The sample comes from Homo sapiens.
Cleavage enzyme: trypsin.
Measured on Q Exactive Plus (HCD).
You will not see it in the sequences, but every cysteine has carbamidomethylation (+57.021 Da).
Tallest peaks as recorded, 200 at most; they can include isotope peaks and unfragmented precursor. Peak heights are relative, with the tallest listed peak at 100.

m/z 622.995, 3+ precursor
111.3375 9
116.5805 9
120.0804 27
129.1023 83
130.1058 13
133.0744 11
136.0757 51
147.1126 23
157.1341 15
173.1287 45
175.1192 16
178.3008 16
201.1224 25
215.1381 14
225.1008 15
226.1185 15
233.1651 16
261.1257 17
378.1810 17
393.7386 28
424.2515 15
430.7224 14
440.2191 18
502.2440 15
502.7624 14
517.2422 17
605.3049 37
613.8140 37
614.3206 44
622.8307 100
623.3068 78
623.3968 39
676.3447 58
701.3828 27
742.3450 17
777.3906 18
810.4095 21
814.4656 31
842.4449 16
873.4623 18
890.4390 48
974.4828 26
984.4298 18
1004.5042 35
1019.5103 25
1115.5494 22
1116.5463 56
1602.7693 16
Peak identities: 147.1126 = y1, 605.3049 = y5, 676.3447 = y6, 890.4390 = y8, 129.1023 = b2++, 701.3828 = b6, 814.4656 = b7, 120.0804 = imm. F, 136.0757 = imm. Y
Top hit: KKLDESIYDVAFHSSK [90%]
Matched intensity: 29% | Bonds covered: 7 of 15 | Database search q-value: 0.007 | Species: Homo sapiens | Measured neutral mass: 1865.963 Da